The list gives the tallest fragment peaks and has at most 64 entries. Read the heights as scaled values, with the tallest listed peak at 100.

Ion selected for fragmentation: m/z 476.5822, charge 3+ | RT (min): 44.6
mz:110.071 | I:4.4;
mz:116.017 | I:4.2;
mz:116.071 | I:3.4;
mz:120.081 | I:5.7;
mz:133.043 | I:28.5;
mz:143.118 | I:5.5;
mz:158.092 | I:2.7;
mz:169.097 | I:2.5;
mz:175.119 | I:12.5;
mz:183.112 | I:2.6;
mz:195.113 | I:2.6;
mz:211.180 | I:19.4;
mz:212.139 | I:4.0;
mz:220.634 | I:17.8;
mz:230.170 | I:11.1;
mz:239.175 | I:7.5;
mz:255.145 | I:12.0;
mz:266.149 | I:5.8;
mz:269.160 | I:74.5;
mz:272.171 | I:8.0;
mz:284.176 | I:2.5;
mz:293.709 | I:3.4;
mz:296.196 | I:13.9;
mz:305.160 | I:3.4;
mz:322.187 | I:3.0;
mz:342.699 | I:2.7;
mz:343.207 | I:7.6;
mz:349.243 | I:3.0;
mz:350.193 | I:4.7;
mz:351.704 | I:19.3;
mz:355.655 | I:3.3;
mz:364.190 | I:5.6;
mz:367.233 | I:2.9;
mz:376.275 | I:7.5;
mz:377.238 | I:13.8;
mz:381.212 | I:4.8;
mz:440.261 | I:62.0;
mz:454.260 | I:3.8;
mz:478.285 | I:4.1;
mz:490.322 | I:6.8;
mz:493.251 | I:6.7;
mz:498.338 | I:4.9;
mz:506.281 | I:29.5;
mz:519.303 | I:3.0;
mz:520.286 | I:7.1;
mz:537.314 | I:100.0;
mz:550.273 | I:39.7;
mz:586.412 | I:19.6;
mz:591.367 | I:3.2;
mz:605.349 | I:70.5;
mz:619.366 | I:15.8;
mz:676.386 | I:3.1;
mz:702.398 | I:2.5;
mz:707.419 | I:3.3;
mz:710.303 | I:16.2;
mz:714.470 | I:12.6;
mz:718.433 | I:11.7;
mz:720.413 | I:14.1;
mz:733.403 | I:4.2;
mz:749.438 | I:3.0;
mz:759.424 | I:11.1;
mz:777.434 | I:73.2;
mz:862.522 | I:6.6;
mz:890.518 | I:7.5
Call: [TMT6plex]-FLDIC[Carbamidomethyl]GGNFR 0.99
Mods: a TMT 6/10/11-plex tag on the N-terminus and carbamidomethylation on C5
Elemental formula: C61[13C]4H99N16[15N]O17S
Calculated monoisotopic mass: 1426.7230 Da
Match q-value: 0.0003
Ions assigned: 175.119 y1; 322.187 y2; 493.251 y4; 550.273 y5; 710.303 y6; 355.655 y6++; 377.238 b1; 490.322 b2; 605.349 b3; 718.433 b4; 158.092 y1-NH3; 305.160 y2-NH3; 349.243 a1; 120.081 imm. F; 133.043 imm. C(cam); 230.170 whole tag

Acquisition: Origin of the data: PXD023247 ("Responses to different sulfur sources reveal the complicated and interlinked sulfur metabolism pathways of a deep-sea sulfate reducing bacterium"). Sample source (organism): Oceanidesulfovibrio marinus. Experimental condition: run type: fraction series; strain: CS1; material: cells. Proteins were subjected to digestion with trypsin. Note that the data were acquired on Q Exactive Plus with HCD fragmentation.